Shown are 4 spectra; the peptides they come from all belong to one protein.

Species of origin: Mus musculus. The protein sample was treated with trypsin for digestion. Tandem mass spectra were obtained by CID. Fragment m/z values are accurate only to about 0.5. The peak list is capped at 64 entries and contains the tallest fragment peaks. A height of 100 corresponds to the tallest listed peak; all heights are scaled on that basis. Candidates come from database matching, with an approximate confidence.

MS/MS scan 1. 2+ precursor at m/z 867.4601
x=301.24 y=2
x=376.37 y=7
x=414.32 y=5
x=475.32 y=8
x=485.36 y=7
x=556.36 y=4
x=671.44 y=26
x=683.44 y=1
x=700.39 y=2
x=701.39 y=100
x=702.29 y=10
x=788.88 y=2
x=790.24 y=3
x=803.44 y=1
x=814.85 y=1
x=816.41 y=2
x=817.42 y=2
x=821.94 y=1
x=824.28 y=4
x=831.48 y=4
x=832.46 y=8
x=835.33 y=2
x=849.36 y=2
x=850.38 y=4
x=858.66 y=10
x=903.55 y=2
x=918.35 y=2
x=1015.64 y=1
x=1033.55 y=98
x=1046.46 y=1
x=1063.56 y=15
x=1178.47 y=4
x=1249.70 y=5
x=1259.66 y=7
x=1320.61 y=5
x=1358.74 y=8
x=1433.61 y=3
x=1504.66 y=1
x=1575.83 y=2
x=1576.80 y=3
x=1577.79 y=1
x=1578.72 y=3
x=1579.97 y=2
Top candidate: (tmt)-ALAADC(cam)SDPEVK(tmt) (confidence 99%)
Ion assignments: b1 (301.24); y1 (376.37); b2 (414.32); y2 (475.32); b3 (485.36); b4 (556.36); b5 (671.44); y4 (701.39); y4 iso1 (702.29); y5 (816.41); b6 (831.48); p-H2O^2+ (858.66); y6 (903.55); b7 (918.35); b8 (1033.55); y7 (1063.56); y8 (1178.47); y9 (1249.70); b10 (1259.66); y10 (1320.61); b11 (1358.74); y11 (1433.61)

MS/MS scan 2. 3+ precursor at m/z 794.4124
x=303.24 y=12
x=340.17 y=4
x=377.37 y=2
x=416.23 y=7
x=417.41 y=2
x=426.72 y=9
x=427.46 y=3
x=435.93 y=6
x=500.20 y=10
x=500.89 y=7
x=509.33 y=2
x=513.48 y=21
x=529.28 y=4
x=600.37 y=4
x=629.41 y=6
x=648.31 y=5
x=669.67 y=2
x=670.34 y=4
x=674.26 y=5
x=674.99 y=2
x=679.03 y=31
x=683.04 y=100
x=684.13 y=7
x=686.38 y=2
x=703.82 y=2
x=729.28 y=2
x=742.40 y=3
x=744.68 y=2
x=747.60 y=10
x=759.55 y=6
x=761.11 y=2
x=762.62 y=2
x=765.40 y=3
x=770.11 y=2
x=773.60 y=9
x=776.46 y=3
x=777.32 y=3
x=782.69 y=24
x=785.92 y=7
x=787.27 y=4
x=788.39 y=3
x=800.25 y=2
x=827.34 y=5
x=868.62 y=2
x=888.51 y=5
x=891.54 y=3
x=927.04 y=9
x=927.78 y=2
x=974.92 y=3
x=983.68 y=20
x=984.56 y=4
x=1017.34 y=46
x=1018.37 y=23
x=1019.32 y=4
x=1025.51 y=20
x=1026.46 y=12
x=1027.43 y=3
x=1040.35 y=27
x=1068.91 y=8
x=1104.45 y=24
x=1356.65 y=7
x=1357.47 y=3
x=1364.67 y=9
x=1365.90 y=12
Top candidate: (tmt)-AEAGAGTTEPNQPQAEALLGAR (confidence 99%)
Ion assignments: y3 (303.24); y4 (416.23); y4 iso1 (417.41); y10^2+ (513.48); y5 (529.28); y6 (600.37); b5 (629.41); b12^2+ (679.03); y13^2+ (683.04); b6 (686.38); y7 (729.28); y14^2+ (747.60); b7 (787.27); b8 (888.51); b16^2+ (891.54); b17^2+ (927.04); b18^2+ (983.68); b9 (1017.34); b9 iso1 (1018.37); y10 (1025.51); y10 iso1 (1026.46); b19^2+ (1040.35); b20^2+ (1068.91); b21^2+ (1104.45); b12 (1356.65); b12 iso1 (1357.47); y13 (1364.67)

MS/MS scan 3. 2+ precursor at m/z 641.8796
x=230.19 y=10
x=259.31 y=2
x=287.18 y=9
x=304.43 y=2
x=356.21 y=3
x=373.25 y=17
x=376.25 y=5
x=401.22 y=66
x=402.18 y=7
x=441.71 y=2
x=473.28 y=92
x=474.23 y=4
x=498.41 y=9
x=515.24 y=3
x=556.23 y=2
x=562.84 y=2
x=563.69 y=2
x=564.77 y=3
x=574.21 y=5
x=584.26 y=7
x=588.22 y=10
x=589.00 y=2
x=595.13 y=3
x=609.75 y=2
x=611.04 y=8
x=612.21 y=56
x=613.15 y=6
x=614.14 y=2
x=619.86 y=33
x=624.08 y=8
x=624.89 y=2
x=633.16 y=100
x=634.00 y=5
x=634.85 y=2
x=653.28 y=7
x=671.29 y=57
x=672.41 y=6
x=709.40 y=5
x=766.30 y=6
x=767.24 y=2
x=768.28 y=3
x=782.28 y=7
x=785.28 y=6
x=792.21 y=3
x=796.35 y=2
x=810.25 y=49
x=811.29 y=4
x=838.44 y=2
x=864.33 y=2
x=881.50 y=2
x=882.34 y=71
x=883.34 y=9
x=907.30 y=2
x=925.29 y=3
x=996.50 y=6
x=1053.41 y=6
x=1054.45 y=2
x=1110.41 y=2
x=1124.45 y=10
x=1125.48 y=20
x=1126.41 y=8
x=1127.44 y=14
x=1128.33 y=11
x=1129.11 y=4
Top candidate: (tmt)-GNPNPTPK(tmt) (confidence 99%)
Ion assignments: b1 (287.18); a2 (373.25); y1 (376.25); b2 (401.22); b2 iso1 (402.18); y6^2+ (441.71); y2 (473.28); y2 iso1 (474.23); b3 (498.41); y3 (574.21); a4 (584.26); b4-NH3 (595.13); b4 (612.21); b4 iso1 (613.15); p-H2O^2+ (633.16); y4-H2O (653.28); y4 (671.29); y4 iso1 (672.41); b5 (709.40); y5-NH3 (768.28); y5 (785.28); b6-H2O (792.21); b6 (810.25); b6 iso1 (811.29); y6 (882.34); y6 iso1 (883.34); y7 (996.50)

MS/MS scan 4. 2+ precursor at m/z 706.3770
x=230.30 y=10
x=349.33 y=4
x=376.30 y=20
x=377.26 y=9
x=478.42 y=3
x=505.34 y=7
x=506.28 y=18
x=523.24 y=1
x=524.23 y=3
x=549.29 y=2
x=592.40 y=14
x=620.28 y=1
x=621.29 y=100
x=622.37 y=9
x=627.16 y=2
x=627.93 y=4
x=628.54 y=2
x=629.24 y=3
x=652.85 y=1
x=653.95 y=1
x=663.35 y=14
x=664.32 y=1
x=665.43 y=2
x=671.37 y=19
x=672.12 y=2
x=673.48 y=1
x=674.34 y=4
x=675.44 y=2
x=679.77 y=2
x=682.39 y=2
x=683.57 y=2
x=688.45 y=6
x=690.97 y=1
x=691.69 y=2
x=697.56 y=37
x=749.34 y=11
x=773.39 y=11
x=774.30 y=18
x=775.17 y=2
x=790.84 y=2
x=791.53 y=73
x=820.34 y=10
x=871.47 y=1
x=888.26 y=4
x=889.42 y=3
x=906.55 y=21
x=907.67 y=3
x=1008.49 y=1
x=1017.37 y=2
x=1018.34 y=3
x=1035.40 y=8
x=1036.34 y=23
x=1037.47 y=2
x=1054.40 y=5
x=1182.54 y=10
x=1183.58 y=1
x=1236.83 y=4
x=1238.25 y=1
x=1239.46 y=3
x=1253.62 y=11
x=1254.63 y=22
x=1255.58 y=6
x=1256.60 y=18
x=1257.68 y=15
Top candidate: (tmt)-FEDQASEK(tmt) (confidence 99%)
Ion assignments: a1 (349.33); y1 (376.30); b1 (377.26); a2 (478.42); y2 (505.34); b2 (506.28); y3 (592.40); b3 (621.29); b3 iso1 (622.37); y4 (663.35); y4 iso1 (664.32); p-H2O^2+ (697.56); b4 (749.34); y5-H2O (773.39); y5 (791.53); b5 (820.34); y6 (906.55); y6 iso1 (907.67); y7 (1035.40); b7 (1036.34); b7 iso1 (1037.47)

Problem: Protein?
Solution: Armadillo repeat containing, X-linked 4 (Armcx4, E9PWM3).